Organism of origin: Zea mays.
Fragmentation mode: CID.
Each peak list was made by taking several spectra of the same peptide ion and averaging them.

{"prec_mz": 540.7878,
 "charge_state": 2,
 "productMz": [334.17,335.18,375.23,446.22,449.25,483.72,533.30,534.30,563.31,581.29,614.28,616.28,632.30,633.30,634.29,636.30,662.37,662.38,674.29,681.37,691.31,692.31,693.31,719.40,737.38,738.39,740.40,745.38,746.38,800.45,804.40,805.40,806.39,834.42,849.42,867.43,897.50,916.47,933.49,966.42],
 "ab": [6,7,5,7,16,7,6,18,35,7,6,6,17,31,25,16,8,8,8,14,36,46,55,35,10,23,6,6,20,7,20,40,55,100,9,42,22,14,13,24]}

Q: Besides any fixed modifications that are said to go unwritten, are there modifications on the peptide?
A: No modification to report.

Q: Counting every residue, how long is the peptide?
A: Residue count: 10.

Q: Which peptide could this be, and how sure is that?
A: FVDGVSTVTR (99%)

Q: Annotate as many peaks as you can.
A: 334.17: a3 | 375.23: y3 | 563.31: y5 | 662.38: y6 | 719.40: y7 | 805.40: b8 | 834.42: y8 | 916.47: y9-17 | 933.49: y9

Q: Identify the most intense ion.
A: At m/z 834.42: y8, corresponding to the last 8 residues (DGVSTVTR), charge 1+.

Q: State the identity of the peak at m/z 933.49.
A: The signal at m/z 933.49 corresponds to y9, namely the last 9 residues (VDGVSTVTR), charge 1+.